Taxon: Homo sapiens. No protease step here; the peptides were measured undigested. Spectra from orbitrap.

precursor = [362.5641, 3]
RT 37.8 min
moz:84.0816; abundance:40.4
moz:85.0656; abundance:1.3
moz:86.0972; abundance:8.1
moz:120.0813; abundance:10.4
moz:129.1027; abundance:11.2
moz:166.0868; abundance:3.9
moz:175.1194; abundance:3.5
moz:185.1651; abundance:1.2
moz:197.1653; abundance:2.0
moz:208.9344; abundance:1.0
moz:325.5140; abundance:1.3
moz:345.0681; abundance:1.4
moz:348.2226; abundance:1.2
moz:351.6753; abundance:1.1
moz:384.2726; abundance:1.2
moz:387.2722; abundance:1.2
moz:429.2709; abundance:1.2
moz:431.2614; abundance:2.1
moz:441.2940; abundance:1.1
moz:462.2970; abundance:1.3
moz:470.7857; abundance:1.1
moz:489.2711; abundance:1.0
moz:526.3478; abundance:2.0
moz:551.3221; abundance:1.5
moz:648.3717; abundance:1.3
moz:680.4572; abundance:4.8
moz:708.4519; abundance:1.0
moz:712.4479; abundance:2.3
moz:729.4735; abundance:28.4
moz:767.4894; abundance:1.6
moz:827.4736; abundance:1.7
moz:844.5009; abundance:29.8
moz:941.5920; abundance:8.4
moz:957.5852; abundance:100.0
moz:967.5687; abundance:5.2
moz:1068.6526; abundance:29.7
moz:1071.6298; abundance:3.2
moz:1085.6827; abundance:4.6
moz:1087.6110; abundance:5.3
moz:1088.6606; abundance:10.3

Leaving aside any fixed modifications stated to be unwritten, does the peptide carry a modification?
No, there is none to report.

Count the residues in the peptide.
A total of 9 residues.

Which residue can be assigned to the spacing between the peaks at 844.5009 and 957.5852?
Gap of 113.0843 observed, consistent with residue mass 113.0841 for leucine or isoleucine (L/I).

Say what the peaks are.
{"957.5852": "y8", "84.0816": "Imm-K-NH3", "844.5009": "y7", "729.4735": "y6", "86.0972": "Imm-L/I", "1085.6827": "parent", "175.1194": "y1", "712.4479": "y6-NH3", "526.3478": "y4-NH3", "827.4736": "y7-NH3", "387.2722": "y3", "470.7857": "y8-NH3++"}

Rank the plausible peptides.
1) KLDSVRVLR [very strong]
Apparently also in the isolation window: RVKGPGISKF, charge 3, m/z 363.56; its peaks: y1 166.0868, b3 384.2726, b4 441.2940, y5 551.3221, y6 648.3717, b7 708.4519